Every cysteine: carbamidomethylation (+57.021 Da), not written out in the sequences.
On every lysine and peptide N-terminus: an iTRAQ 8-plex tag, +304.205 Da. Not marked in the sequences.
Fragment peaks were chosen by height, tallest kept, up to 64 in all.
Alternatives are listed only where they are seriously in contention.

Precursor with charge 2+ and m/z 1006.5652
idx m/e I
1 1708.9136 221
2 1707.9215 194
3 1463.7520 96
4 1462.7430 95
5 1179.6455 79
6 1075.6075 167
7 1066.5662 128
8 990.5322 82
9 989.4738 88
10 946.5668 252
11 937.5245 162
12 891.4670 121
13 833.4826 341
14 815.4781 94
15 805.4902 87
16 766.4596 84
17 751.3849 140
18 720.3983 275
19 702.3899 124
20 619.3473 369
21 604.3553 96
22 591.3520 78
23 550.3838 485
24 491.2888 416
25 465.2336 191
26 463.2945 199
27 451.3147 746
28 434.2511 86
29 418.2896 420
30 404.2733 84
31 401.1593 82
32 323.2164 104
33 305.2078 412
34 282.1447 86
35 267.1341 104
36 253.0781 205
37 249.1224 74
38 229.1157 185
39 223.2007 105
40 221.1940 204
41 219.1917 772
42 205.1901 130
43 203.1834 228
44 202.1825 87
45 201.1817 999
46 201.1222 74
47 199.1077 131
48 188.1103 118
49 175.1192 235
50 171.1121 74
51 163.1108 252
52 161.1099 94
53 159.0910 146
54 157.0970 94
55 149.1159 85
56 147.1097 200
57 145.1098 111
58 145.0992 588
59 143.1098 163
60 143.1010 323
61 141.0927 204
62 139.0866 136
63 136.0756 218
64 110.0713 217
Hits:
- WQTLIEGNTDVK | almost certain
PTMs: only the fixed ones; Formula: C76[13C]14H146N22[15N]2O27; Precursor mass error: -2.0 ppm; Share of listed intensity explained: 33%; Backbone bonds with an ion: 9 of 11; Protein: Small ribosomal subunit protein eS1 (C7M84_002597, A0A3R7MJX1); Location: 120-131; Organism: Penaeus vannamei; Order not fixed by the main ion series: G7-N8, T9-D10
Interpreted peaks: [(451.3147, "y1 +K"), (550.3838, "y2 +V"), (766.4596, "y4 +TD"), (937.5245, "y6 +GN"), (1066.5662, "y7 +E"), (1179.6455, "y8 +I"), (491.2888, "b1 +W"), (619.3473, "b2 +Q"), (720.3983, "b3 +T"), (833.4826, "b4 +L"), (946.5668, "b5 +I"), (1075.6075, "b6 +E"), (1462.7430, "b10"), (702.3899, "b3-H2O"), (815.4781, "b4-H2O"), (463.2945, "a1"), (591.3520, "a2"), (805.4902, "a4"), (159.0910, "imm. W"), (1463.7520, "b10 isotope")]

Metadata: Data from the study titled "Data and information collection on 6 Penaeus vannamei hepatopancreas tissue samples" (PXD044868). Sample: Penaeus vannamei. The sample: material: hepatopancreas; treatment: white spot syndrome virus infection; time: 12 h post infection. enzyme=trypsin. The instrument in this experiment was Q Exactive HF.